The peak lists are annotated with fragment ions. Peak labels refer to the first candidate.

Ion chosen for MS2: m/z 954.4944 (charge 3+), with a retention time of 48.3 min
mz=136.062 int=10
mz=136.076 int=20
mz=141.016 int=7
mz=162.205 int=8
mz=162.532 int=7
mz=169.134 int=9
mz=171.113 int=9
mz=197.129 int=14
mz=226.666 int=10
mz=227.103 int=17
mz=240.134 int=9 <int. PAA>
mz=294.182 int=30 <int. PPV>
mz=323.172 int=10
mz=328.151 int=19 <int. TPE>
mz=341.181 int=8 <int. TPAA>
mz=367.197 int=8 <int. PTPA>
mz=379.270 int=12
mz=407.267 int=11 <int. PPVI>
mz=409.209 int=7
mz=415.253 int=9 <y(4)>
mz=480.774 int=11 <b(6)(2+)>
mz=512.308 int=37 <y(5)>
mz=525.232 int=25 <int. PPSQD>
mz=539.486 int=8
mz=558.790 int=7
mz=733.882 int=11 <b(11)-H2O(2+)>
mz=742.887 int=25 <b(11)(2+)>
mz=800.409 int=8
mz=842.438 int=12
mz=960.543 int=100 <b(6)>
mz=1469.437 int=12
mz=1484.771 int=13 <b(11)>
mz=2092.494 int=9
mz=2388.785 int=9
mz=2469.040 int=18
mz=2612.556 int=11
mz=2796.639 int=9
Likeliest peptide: [+304.2071]-RSPLSDPPSQDPTPAATPETPPVIS
Conf.: tentative

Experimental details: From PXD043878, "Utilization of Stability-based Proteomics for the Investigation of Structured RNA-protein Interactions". The material is from Homo sapiens. Sample details: strain: LNCaP; material: nuclear lysate. The proteins were cleaved with trypsin. Fragmentation was carried out by HCD, with Orbitrap Exploris 480 as the instrument.